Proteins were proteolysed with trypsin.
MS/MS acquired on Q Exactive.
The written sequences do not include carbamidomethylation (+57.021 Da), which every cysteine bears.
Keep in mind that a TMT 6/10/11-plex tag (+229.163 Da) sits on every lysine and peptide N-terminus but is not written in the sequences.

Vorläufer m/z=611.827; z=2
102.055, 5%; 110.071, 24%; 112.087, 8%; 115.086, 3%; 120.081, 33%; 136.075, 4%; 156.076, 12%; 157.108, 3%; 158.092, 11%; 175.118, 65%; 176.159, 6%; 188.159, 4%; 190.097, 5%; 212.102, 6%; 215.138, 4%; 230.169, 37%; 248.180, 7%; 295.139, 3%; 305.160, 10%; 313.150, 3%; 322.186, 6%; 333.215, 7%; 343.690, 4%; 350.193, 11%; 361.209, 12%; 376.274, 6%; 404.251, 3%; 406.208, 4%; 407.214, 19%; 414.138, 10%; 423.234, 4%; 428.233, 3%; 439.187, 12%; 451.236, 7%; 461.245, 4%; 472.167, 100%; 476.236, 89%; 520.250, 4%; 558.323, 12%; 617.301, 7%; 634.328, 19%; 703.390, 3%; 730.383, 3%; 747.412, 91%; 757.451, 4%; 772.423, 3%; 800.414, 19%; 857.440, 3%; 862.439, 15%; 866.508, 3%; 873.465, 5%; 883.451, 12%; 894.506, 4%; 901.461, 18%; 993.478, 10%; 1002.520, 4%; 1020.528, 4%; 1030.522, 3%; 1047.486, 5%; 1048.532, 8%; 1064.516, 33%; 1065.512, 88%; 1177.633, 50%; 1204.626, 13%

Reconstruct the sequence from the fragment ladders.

Precursor m/z = 611.827, charge = 2+, neutral mass = 1221.639 Da.

We read the y series from the C-terminus, starting from water plus a proton (19.018):
y1 175.118: +156.100 = R
y2 322.186: +147.068 = F
y3 423.234: +101.048 = T
y5 634.328: +211.094 = a gap consistent with N + P
y6 747.412: +113.084 = L/I
y7 862.439: +115.027 = D
Intact peptide (MH+) less the final y ion: 360.21 = M with the terminal +229.16

The b ladder begins at 1.007 (a proton) and is read from the N-terminus:
b1 361.209: +360.202 = M with the terminal +229.16
b2 476.236: +115.027 = D
b 800.414: +324.178 = an unassigned stretch
b 901.461: +101.047 = T
b 1048.532: +147.071 = F
Subtracting water and the last b ion from MH+: 156.10 = R

What the steps support is MDL[211.094]TFR; they leave the rest open. L = Leu or Ile.

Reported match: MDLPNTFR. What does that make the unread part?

211.094 Da is PN, whose residues add up to 211.096.
The peptide's calculated mass is 1221.638 Da.

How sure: very high
Interpreted peaks: 112.087: imm R-NH3; 120.081: imm F; 157.108: y1-H2O; 158.092: y1-NH3; 175.118: y1; 212.102: int(PN); 230.169: tag ion; 295.139: int(PNT-H2O); 305.160: y2-NH3; 313.150: int(PNT); 322.186: y2; 333.215: a1; 361.209: b1; 406.208: y3-NH3; 423.234: y3; 476.236: b2; 520.250: y4-NH3; 617.301: y5-NH3; 634.328: y5; 730.383: y6-NH3; 747.412: y6; 772.423: a5; 800.414: b5; 862.439: y7; 873.465: a6; 883.451: b6-H2O; 901.461: b6; 1020.528: a7; 1030.522: b7-H2O; 1048.532: b7